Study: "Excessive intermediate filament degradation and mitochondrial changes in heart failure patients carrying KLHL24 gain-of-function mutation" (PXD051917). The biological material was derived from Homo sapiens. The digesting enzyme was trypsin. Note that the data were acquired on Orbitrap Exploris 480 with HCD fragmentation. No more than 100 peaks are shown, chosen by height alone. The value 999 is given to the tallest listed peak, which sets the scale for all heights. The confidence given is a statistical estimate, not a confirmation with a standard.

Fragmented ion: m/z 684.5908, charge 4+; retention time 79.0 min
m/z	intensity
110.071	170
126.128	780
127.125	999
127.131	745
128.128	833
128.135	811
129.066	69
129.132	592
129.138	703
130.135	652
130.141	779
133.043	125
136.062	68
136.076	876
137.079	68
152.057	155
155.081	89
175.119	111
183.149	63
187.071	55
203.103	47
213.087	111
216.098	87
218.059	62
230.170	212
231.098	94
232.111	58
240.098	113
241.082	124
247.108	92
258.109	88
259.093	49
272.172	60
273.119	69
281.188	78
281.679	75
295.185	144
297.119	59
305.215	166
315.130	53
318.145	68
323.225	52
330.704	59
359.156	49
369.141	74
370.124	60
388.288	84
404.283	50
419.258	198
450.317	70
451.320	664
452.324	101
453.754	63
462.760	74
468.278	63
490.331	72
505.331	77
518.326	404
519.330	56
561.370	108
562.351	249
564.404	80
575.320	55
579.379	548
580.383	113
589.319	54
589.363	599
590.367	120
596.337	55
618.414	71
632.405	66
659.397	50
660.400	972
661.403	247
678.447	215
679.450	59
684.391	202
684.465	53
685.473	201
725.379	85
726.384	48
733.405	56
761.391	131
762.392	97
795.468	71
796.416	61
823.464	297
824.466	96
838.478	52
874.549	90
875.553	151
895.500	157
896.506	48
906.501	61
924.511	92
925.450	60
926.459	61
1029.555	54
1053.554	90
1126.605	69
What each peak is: y1 +K[+304.2071] = 451.320, y2 +Q = 579.379, y3 +V = 678.447, y4 +C[+57.0215] = 838.478, y5 +G = 895.500, b1 +[+304.2071]-N = 419.258, b2 +V = 518.326, b3 +A = 589.363, b4 +A = 660.400, b5 +Y = 823.464, b6 +T = 924.511, b7 +E = 1053.554, y2-17 = 562.351, y2-17(2+) = 281.679, b6-18 = 906.501, a2 = 490.331, a3 = 561.370, a4 = 632.405, a5 = 795.468, int AD = 187.071, int TE-28 = 203.103, int TE-18 = 213.087, int SQ = 216.098, int GC[+57.0215] = 218.059, int TE = 231.098, int EQ-18 = 240.098, int EE-18 = 241.082, int EQ = 258.109, int EE = 259.093, int SQG = 273.119, int TEQ = 359.156, imm. C(cam) = 133.043, imm. Y = 136.076, intact tag = 305.215, reporter ion = 126.128, reporter ion = 127.125, reporter ion = 127.131, reporter ion = 128.128, reporter ion = 128.135, reporter ion = 129.132, reporter ion = 129.138, reporter ion = 130.135, reporter ion = 130.141, imm. Y+i = 137.079, y1+i = 452.324, b2+i = 519.330, y2+i = 580.383, b3+i = 590.367, b4+i = 661.403, y3+i = 679.450, b5+i = 824.466, y5+i = 896.506
Top candidate: [+304.2071]-NVAAYTEQEEADSQGC[+57.0215]VQK[+304.2071], 0.99
Monoisotopic mass: 2734.3365 Da; Backbone bonds with an ion: 12 of 18; Protein's organism: Homo sapiens; Neutral mass: 2734.334 Da; Order not shown by the fragments: Q8-Q14